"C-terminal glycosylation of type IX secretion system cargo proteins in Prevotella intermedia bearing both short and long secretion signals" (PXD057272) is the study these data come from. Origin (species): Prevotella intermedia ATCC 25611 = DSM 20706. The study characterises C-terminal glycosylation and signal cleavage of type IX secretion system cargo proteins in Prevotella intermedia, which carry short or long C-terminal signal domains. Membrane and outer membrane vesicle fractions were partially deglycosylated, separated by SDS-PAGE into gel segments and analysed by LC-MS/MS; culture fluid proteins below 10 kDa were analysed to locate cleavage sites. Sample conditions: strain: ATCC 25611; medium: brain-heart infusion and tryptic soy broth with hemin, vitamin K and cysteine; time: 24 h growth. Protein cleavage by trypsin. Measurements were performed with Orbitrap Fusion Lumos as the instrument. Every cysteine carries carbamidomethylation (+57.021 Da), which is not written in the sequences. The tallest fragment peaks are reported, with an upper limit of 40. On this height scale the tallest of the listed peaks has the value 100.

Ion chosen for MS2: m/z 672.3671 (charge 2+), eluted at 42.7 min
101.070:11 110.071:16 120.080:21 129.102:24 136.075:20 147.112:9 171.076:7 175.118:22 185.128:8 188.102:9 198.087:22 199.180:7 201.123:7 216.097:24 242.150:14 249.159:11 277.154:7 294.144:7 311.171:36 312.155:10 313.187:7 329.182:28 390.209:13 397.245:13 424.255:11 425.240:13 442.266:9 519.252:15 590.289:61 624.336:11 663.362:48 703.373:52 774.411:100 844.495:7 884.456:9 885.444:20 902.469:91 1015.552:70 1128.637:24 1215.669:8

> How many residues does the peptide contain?
A total of 12 residues.

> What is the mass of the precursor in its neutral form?
1342.720 Da [(m/z − 1.00728) × 2].

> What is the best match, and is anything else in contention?
1. QSILQAIAEQSR [99%]

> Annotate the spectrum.
y7 774.411
y8 902.469
y9 1015.552
y5 590.289
y6 703.373
prec-H2O++ 663.362
b3-H2O 311.171
b3 329.182
y10 1128.637
b2 216.097
b2-H2O 198.087
y1 175.118
y8-NH3 885.444
y4 519.252
int. LQ 242.150
b4-NH3 425.240
y3 390.209
a1 101.070
b6-NH3 624.336
b4-H2O 424.255
b3-NH3 312.155
y8-H2O 884.456
a2 188.102
b4 442.266
y11 1215.669
int. AI 185.128
int. SI 201.123
int. LQA 313.187

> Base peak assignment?
m/z 774.411 = y7; the last 7 residues (AIAEQSR), charge 1+.

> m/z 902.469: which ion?
For m/z 902.469, the assignment is y8: the last 8 residues (QAIAEQSR), charge 1+.